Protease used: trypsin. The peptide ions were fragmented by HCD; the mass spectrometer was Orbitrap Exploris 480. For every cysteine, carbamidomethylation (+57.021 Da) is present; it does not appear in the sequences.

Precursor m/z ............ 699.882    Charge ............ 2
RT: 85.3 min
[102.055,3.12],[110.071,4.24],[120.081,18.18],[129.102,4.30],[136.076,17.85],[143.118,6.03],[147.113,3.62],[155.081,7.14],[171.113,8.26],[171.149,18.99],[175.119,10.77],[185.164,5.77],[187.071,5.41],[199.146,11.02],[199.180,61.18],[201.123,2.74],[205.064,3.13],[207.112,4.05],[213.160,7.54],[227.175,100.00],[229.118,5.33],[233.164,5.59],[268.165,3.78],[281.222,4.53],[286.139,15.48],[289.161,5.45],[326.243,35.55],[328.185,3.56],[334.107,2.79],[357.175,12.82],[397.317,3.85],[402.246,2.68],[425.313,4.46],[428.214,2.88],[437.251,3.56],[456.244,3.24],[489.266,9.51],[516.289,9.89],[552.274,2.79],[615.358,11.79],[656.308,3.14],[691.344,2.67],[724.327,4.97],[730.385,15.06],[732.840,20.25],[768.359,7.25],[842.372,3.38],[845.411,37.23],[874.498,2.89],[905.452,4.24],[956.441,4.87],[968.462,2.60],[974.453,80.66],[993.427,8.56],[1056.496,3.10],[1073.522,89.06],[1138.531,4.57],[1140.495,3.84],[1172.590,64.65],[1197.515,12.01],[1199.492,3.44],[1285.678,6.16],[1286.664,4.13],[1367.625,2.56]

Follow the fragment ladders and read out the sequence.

The precursor m/z of 699.882 at charge 2+ translates to a neutral mass of 1397.749 Da.

Beginning at water plus a proton (19.018), read the y ions from the C-terminus:
y1 175.119: +156.101 = R
y2 289.161: +114.042 = N
y3 402.246: +113.085 = L/I
y4 516.289: +114.043 = N
y5 615.358: +99.069 = V
y6 730.385: +115.027 = D
y7 845.411: +115.026 = D
y8 974.453: +129.042 = E
y9 1073.522: +99.069 = V
y10 1172.590: +99.068 = V
y11 1285.678: +113.088 = L/I
Mass difference, last y ion to MH+: 113.08 = L/I

Reading the b ions from the N-terminus, with a proton (1.007) as the start:
b2 227.175: +226.168 = perhaps L/I + L/I
b3 326.243: +99.068 = V
b4 425.313: +99.070 = V

Match: ILVVEDDVNLNR, calculated mass 1397.751 Da. The steps do not tell L from I, so the letters chosen there are not shown by the ladders.

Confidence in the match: 99%
Identified fragments: 102.055: imm E, 171.149: VV-CO internal, 175.119: y1, 185.164: LV-CO internal, 199.146: VV internal, 199.180: a2, 201.123: VE-CO internal, 213.160: LV internal, 227.175: b2, 229.118: VE internal, 289.161: y2, 326.243: b3, 328.185: VVE internal, 397.317: a4, 402.246: y3, 425.313: b4, 516.289: y4, 615.358: y5, 730.385: y6, 845.411: y7, 956.441: y8-H2O, 974.453: y8, 1056.496: y9-NH3, 1073.522: y9, 1172.590: y10, 1285.678: y11